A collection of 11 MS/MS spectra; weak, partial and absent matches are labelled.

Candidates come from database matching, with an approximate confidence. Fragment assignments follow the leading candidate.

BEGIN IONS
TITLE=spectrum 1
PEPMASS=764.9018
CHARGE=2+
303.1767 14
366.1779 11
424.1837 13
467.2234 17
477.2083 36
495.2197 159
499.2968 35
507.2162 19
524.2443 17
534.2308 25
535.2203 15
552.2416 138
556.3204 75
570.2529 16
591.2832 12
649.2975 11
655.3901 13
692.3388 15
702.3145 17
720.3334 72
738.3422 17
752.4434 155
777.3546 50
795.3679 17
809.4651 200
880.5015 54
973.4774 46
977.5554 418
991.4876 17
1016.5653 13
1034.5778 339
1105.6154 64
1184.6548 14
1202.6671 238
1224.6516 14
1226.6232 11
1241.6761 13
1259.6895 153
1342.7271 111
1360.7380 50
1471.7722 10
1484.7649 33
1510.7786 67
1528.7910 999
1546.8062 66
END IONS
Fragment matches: 303.18 is y3 +GAR | 499.30 is y5 +PV | 556.32 is y6 +G | 655.39 is y7 +V | 752.44 is y8 +P | 809.47 is y9 +G | 880.50 is y10 +A | 977.56 is y11 +P | 1034.58 is y12 +G | 1105.62 is y13 +A | 1202.67 is y14 +P | 1259.69 is y15 +G | 1360.74 is y16 +T | 1471.77 is y17 +E[-18.0106] | 424.18 is b5 | 495.22 is b6 +A | 552.24 is b7 +G | 649.30 is b8 +P | 720.33 is b9 +A | 777.35 is b10 +G | 973.48 is b12 +PV | 1226.62 is b15 +GPV | 1342.73 is y16-H2O | 477.21 is b6-H2O | 534.23 is b7-H2O | 467.22 is a6 | 524.24 is a7 | 692.34 is a9 | 1528.79 is precursor
Candidates:
* GE[-18.0106]TGPAGPAGPVGPVGAR | about even
* GET[-18.0106]GPAGPAGPVGPVGAR | less likely
These differ only in where the modification sits.
Observed mass: 1527.789 Da

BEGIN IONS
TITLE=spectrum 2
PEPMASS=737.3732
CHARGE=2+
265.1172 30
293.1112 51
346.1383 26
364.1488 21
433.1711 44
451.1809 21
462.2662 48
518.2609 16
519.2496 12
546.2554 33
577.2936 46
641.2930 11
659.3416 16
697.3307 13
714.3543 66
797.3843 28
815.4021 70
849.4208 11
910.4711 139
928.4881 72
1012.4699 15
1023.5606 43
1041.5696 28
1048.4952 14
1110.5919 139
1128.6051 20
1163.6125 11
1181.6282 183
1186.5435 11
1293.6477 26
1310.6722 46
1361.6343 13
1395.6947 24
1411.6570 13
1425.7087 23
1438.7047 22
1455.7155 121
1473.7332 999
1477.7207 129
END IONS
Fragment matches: 462.27 is y4 | 577.29 is y5 +D | 714.35 is y6 +H | 815.40 is y7 +T | 928.49 is y8 +L | 1041.57 is y9 +I | 1110.59 is y10 +S[-18.0106] | 1181.63 is y11 +A | 1310.67 is y12 +E | 293.11 is b2 +YE | 364.15 is b3 +A | 433.17 is b4 +S[-18.0106] | 546.26 is b5 +I | 659.34 is b6 +L | 1012.47 is b9 +THD | 1186.54 is b11 +SS | 697.33 is y6-NH3 | 797.38 is y7-H2O | 910.47 is y8-H2O | 1023.56 is y9-H2O | 1163.61 is y11-H2O | 1293.65 is y12-NH3 | 346.14 is b3-H2O | 265.12 is a2 | 518.26 is a5 | 1473.73 is precursor
Candidates:
* YEAS[-18.0106]ILTHDSSIR | about even
* YEASILT[-18.0106]HDSSIR | less likely
These differ only in where the modification sits.
Observed mass: 1472.732 Da

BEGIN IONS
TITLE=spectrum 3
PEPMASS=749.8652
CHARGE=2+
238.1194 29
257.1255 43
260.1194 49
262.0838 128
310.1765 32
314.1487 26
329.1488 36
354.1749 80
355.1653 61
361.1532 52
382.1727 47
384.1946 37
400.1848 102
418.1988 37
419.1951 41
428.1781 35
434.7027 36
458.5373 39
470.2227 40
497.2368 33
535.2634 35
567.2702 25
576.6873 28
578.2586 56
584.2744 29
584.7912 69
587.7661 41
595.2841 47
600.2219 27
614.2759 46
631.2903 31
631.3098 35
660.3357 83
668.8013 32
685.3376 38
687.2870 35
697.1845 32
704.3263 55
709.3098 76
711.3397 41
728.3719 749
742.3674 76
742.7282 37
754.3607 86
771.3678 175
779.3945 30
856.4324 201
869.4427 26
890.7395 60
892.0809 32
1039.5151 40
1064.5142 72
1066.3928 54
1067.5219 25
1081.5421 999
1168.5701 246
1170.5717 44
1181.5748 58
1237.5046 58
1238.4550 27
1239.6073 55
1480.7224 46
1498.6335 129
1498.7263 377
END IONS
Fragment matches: 631.31 is y5 | 728.37 is y6 +P | 856.43 is y7 +Q | 1081.54 is y9 +PQ | 1168.57 is y10 +S | 584.79 is y10++ | 1239.61 is y11 +A | 260.12 is b3 +SAT | 418.20 is b5 +AS | 771.37 is b8 +PQQ | 1067.52 is b11 +PQA | 711.34 is y6-NH3 | 1064.51 is y9-NH3 | 400.18 is b5-H2O | 497.24 is b6-H2O | 1039.52 is a11 | 1498.73 is precursor | 257.13 is int QQ | 329.15 is int QAQ[+0.9840]
Candidates:
* SATASPQQPQAQ[+0.9840]QR | about even
* SATASPQQPQAQQ[+0.9840]R | about even
* SATASPQQPQ[+0.9840]AQQR | less likely
These differ only in where the modification sits.
Observed mass: 1497.716 Da

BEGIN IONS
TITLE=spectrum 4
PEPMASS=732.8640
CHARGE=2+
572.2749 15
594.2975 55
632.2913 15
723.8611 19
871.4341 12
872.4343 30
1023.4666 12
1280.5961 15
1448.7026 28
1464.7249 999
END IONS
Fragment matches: 594.30 is y5 | 1280.60 is y11 | 572.27 is b5 | 871.43 is b8 +LAD | 632.29 is y11-NH3++ | 723.86 is precursor-H2O++ | 1464.72 is precursor
Candidates:
* IAHVELADAGQYR with a sodium ion in place of a proton (+21.982 Da); the site is not settled | about even
Observed mass: 1463.713 Da

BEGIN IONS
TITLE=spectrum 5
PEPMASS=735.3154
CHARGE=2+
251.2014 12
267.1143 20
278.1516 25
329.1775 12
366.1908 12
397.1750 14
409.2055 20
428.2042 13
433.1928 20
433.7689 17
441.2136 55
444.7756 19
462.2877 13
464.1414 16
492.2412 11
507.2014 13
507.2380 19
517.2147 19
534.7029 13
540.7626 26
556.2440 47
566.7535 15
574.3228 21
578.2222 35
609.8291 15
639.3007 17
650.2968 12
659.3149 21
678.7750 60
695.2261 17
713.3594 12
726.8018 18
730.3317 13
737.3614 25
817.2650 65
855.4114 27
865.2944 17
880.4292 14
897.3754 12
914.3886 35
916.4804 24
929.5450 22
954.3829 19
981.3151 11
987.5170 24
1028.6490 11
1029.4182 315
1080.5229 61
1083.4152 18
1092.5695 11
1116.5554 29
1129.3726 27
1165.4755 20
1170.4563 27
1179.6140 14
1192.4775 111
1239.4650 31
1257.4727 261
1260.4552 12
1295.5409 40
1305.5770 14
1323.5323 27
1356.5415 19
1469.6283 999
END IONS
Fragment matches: 278.15 is y2 +MK | 441.21 is y3 +Y | 556.24 is y4 +D | 1083.42 is y8 | 1257.47 is y10 +SS | 1356.54 is y11 +V | 678.78 is y11++ | 914.39 is b8 | 1029.42 is b9 +D | 1192.48 is b10 +Y | 1323.53 is b11 +M | 1239.47 is y10-H2O | 726.80 is precursor-NH3++ | 1469.63 is precursor
Candidates:
* LVSSENFDDYMK with a sodium ion in place of a proton (+21.982 Da); the site is not settled | highly likely
Observed mass: 1468.616 Da

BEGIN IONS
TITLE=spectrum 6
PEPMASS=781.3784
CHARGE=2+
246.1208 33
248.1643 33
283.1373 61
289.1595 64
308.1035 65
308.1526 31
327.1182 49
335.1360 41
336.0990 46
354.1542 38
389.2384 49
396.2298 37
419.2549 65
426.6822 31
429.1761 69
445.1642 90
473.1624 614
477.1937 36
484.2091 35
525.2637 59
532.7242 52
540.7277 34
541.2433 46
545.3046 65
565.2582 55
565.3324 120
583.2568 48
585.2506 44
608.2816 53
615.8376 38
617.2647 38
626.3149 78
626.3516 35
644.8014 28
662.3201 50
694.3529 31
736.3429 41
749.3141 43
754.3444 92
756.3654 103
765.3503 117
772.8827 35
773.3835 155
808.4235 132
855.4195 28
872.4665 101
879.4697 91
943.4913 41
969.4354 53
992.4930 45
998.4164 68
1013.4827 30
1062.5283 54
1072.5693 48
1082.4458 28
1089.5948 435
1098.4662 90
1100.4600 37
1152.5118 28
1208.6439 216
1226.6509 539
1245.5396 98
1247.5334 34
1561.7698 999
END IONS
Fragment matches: 565.33 is y5 | 808.42 is y7 +NE | 879.47 is y8 +A | 1089.59 is y10 +PL | 545.30 is y10++ | 1226.65 is y11 +H | 336.10 is b2 +C[+119.0041]L | 473.16 is b3 +H | 754.34 is b6 +PLA | 1098.47 is b9 +NET | 1245.54 is b10 +F | 1072.57 is y10-NH3 | 1208.64 is y11-H2O | 540.73 is b9-H2O++ | 445.16 is a3 | 525.26 is int PLANE | 626.31 is int PLANET
Candidates:
* C[+119.0041]LHPLANETFVAK | highly likely
Chemical formula: C68H108N18O20S2
Calculated monoisotopic mass: 1560.7429 Da
Observed mass: 1560.742 Da
Order taken from the database: C1-L2, P4-L5, N7-E8, V11-K13

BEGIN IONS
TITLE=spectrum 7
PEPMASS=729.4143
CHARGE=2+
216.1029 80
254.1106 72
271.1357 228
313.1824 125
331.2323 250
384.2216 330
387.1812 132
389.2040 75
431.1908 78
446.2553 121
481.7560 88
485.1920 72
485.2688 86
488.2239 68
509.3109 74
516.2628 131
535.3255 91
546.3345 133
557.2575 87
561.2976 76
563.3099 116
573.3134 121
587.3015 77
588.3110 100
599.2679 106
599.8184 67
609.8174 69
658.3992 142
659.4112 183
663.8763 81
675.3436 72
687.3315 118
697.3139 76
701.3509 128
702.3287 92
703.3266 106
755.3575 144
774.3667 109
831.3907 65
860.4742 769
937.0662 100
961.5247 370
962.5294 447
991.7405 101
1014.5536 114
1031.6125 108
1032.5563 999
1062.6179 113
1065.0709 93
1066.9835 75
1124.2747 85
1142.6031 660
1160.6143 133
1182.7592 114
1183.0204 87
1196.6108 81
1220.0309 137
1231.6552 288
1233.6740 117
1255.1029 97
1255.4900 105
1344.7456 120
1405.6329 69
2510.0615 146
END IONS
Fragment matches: 331.23 is y3 +AIK | 446.26 is y4 +N[+0.9840] | 860.47 is y8 | 961.52 is y9 +T | 1032.56 is y10 +A | 1160.61 is y11 +Q | 1231.66 is y12 +A | 1344.75 is y13 +L | 1014.55 is y10-H2O | 1142.60 is y11-H2O | 663.88 is y13-H2O++ | 384.22 is int LAQA | 962.53 is y9 M+1
Candidates:
* ILAQATSDLVN[+0.9840]AIK | almost certain
Chemical formula: C64H112N16O22
Calculated monoisotopic mass: 1456.8137 Da
Observed mass: 1456.814 Da
Order taken from the database: S7-V10, A12-K14

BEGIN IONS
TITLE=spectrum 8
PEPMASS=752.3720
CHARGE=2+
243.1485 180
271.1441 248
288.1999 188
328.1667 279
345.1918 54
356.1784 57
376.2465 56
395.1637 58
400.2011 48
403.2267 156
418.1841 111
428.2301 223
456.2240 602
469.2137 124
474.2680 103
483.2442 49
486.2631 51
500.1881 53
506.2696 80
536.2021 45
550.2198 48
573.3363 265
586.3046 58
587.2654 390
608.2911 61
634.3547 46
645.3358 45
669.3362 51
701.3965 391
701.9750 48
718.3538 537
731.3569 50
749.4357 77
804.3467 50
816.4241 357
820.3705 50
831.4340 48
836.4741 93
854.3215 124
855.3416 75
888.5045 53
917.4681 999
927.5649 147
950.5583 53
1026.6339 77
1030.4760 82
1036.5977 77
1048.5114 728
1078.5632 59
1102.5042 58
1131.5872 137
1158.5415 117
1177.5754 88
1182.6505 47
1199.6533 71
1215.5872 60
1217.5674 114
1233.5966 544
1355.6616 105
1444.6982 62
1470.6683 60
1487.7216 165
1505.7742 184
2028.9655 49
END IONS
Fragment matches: 288.20 is y2 +LR | 403.23 is y3 +D | 474.27 is y4 +A | 573.34 is y5 +V | 701.40 is y6 +Q | 816.42 is y7 +D | 917.47 is y8 +T | 1048.51 is y9 +M | 1233.60 is y11 +GQ | 271.14 is b2 +[+26.0157]-ML | 328.17 is b3 +G | 456.22 is b4 +Q | 587.27 is b5 +M | 1030.48 is b9 | 400.20 is y7-NH3++ | 1158.54 is y10-H2O | 1215.59 is y11-H2O | 608.29 is y11-H2O++ | 243.15 is a2 | 428.23 is a4
Candidates:
* [+26.0157]-MLGQMTDQVADLR | highly likely
Calculated monoisotopic mass: 1502.7221 Da
Observed mass: 1502.729 Da
Order taken from the database: M1-L2, L12-R13

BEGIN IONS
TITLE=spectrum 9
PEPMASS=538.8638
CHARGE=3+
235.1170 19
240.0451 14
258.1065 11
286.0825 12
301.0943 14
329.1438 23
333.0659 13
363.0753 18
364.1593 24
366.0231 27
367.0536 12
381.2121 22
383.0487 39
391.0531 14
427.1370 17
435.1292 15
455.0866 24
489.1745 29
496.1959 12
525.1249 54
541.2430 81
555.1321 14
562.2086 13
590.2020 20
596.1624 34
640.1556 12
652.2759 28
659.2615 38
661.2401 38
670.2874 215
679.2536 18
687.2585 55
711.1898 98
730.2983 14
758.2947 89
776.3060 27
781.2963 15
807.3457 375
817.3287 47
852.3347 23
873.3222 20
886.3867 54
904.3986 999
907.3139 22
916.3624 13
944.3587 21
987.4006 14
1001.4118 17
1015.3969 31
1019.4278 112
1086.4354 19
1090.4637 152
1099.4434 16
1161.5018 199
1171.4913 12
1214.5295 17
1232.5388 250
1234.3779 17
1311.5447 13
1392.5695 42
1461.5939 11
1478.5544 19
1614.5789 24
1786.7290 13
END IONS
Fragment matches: 381.21 is y3 +YAK | 541.24 is y4 +C[+57.0215] | 670.29 is y5 +E | 807.35 is y6 +H | 904.40 is y7 +P | 1019.43 is y8 +D | 1090.46 is y9 +A | 1161.50 is y10 +A | 1232.54 is y11 +A | 1392.57 is y12 +C[+57.0215] | 383.05 is b2 +C[+119.0041]C[+57.0215] | 525.12 is b4 +AA | 596.16 is b5 +A | 711.19 is b6 +D | 1234.38 is b10 | 652.28 is y5-H2O | 886.39 is y7-H2O | 1001.41 is y8-H2O | 1214.53 is y11-H2O | 1614.58 is precursor | 235.12 is int PH | 258.11 is int AAD | 329.14 is int AAAD | 364.16 is int PHE | 427.14 is int HEC[+57.0215] | 590.20 is int HEC[+57.0215]Y | 687.26 is int PHEC[+57.0215]Y | 758.29 is int PHEC[+57.0215]YA
Candidates:
* C[+119.0041]C[+57.0215]AAADPHEC[+57.0215]YAK | highly likely
Chemical formula: C63H95N19O23S4
Calculated monoisotopic mass: 1613.5731 Da
Observed mass: 1613.570 Da
Order taken from the database: Y11-K13

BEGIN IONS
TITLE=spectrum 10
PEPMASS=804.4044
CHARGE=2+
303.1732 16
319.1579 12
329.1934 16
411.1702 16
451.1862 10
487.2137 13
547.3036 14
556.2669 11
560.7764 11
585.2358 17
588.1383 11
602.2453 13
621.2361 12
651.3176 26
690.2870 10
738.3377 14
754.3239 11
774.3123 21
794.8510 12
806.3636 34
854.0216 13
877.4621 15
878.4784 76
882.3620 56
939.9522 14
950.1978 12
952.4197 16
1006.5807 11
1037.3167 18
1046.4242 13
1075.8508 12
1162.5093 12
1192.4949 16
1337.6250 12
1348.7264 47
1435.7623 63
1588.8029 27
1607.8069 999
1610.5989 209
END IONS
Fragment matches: 878.48 is y7 | 1006.58 is y8 +K | 547.30 is y9++ +S | 1348.73 is y12 +PAS | 1435.76 is y13 +S | 602.25 is b7 | 1607.81 is precursor
Candidates:
* GDSPASSKP[+15.9949]ISINYR | less likely
Observed mass: 1606.794 Da

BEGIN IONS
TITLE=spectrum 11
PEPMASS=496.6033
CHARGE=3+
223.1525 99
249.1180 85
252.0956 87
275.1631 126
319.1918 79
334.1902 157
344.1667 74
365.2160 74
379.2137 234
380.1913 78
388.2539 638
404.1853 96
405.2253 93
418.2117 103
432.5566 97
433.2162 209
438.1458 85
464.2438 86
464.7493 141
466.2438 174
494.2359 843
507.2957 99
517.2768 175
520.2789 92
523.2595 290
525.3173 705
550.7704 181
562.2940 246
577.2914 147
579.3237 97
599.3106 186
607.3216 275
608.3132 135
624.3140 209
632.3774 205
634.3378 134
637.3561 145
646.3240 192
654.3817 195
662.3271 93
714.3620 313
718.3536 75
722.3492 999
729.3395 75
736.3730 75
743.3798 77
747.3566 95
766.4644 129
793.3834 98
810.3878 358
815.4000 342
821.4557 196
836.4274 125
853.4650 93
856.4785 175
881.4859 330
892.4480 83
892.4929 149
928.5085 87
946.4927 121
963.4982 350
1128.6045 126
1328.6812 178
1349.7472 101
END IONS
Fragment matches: 388.25 is y4 | 525.32 is y5 +H | 766.46 is y7 +IQ | 881.49 is y8 +D | 379.21 is b3 +HIQ | 494.24 is b4 +N[+0.9840] | 607.32 is b5 +I | 722.35 is b6 +D | 418.21 is b7++ +I | 963.50 is b8 +Q | 550.77 is b9++ +H | 634.34 is b11-NH3++ | 223.15 is a2 | 466.24 is a4 | 579.32 is a5
Candidates:
* HIQN[+0.9840]IDIQHLAGK | more likely than not
* HIQ[+0.9840]NIDIQHLAGK | less likely
These differ only in where the modification sits.
Observed mass: 1486.788 Da

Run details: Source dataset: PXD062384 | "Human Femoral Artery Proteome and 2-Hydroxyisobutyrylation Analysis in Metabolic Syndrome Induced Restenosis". Species sampled: Homo sapiens. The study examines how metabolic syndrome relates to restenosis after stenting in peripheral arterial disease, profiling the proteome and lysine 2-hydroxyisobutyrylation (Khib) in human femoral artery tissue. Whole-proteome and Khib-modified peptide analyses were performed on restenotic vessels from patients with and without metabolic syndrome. Digestion enzyme: trypsin. What were the spectra measured on? timsTOF Pro. The software merged each recognised isotope cluster into one peak at charge 1.